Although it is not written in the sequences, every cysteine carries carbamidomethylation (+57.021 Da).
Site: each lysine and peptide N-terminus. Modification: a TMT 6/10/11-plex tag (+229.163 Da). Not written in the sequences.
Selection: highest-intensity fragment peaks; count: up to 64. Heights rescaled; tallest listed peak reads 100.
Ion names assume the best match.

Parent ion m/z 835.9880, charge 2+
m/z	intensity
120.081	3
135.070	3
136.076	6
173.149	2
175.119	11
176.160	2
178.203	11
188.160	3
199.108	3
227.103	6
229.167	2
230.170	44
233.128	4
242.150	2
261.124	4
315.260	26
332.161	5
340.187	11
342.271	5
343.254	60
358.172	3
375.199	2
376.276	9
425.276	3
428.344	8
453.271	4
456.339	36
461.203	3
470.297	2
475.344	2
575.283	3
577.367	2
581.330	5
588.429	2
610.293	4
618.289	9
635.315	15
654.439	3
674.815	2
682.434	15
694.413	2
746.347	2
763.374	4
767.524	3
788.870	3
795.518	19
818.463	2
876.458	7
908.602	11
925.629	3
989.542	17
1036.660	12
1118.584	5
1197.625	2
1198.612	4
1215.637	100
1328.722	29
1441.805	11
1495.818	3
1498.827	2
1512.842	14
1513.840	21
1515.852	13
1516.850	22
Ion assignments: 175.12 y1 +R; 375.20 y3 +AE; 635.32 y5 +PY; 763.37 y6 +Q; 876.46 y7 +L; 989.54 y8 +L; 1118.58 y9 +E; 1215.64 y10 +P; 1328.72 y11 +L; 343.25 b1 +L; 456.34 b2 +L; 682.43 b4 +PE; 795.52 b5 +L; 908.60 b6 +L; 1036.66 b7 +Q; 358.17 y3-NH3; 618.29 y5-NH3; 746.35 y6-NH3; 1197.63 y10-H2O; 1198.61 y10-NH3; 315.26 a1; 428.34 a2; 654.44 a4; 767.52 a5; 199.11 internal PE-CO; 227.10 internal PE; 233.13 internal PY-CO; 242.15 internal LQ; 261.12 internal PY; 332.16 internal PYA; 340.19 internal LPE; 453.27 internal LPEL; 461.20 internal PYAE; 581.33 internal PELLQ; 136.08 immonium Y; 230.17 intact tag
Shortlist:
1. LLPELLQPYAER (confidence 99%)
Mods: only the fixed ones; Theoretical neutral mass: 1669.9606 Da; Mass error: +0.5 ppm; Matched intensity: 76%; Cleavages seen: 9 of 11; From protein: Bifunctional coenzyme A synthase (Coasy, Q9DBL7); Position in protein: 235-246; Species: Mus musculus; Precursor neutral mass: 1669.961 Da

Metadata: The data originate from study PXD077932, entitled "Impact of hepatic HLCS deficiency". The biological source of the sample is Mus musculus. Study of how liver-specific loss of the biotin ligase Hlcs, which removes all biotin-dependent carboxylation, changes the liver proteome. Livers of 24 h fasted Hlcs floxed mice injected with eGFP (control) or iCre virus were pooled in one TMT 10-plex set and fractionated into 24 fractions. Recorded for this sample: run type: fraction series; material: liver; genotype: Hlcs floxed; time: 24 h fasted; tmt mix: eGFP-injected control and iCre-injected Hlcs liver knockout; fraction: 10. Digestion of the proteins employed trypsin. Setup: Orbitrap Fusion Lumos, HCD.